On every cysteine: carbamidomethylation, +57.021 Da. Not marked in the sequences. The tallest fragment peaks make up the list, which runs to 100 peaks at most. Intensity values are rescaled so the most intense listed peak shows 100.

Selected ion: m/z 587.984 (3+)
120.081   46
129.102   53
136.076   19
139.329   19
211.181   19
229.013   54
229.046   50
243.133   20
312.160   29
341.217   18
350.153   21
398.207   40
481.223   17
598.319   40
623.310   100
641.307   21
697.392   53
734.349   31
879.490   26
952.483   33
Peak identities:
398.21  y3
623.31  y5
312.16  y5++
952.48  y8
341.22  b3
598.32  b5
697.39  b6
243.13  y2-H2O
734.35  y6-H2O
879.49  b8-H2O
Proposed peptide: (+42.01)-AKVEQVLSLEPQHEL
Reliability: probable, 90%
Close rivals: n/a
Modified residues: acetylation on the N-terminus
Calculated monoisotopic mass: 1760.9309 Da
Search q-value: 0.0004
Taxon: Homo sapiens

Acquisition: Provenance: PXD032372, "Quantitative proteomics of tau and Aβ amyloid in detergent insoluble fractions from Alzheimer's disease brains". Material from Homo sapiens was analysed. The sample: material: frontal cortex; clinical group: Alzheimer's disease. Enzyme used for proteolysis: Lys-N. Mass spectrometer Orbitrap Eclipse, fragmentation HCD.